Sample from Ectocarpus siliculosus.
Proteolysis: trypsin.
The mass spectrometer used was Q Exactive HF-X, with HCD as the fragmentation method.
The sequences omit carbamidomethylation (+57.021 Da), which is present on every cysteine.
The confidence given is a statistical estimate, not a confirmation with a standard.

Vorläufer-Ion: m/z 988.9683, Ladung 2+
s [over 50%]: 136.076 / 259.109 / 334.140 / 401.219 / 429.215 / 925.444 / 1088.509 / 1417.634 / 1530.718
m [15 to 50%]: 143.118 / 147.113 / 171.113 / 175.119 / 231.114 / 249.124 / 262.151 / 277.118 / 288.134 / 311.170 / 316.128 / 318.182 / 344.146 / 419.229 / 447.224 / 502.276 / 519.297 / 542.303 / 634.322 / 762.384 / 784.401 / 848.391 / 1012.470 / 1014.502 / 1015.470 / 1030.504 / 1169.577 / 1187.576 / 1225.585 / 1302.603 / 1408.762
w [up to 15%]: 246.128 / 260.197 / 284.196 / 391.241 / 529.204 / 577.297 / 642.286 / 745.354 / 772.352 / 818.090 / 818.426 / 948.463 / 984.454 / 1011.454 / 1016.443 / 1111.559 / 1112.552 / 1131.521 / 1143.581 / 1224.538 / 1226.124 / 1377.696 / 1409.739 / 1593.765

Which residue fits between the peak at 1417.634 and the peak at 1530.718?
That is a gap of 113.084, so it matches leucine or isoleucine (L/I) (residue mass 113.084).

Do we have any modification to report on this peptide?
No, none.

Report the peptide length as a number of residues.
Residues: 16.

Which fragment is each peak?
m/z 136.076: Y immonium
m/z 143.118: internal GL-CO
m/z 147.113: y1
m/z 171.113: internal GL
m/z 249.124: a2
m/z 259.109: b2-H2O
m/z 260.197: y2
m/z 277.118: b2
m/z 284.196: internal GLL
m/z 316.128: b3-H2O
m/z 318.182: internal FGL
m/z 334.140: b3
m/z 344.146: internal LDD
m/z 391.241: y3
m/z 419.229: a4
m/z 429.215: b4-H2O
m/z 447.224: b4
m/z 519.297: y4
m/z 542.303: b5-H2O
m/z 634.322: y5
m/z 745.354: y6-NH3
m/z 762.384: y6
m/z 772.352: b7-H2O
m/z 925.444: y7
m/z 1088.509: y8
m/z 1187.576: y9
m/z 1302.603: y10
m/z 1417.634: y11
m/z 1530.718: y12

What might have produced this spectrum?
EFGLLDDVYYQDQMLK
Match probability: 0.99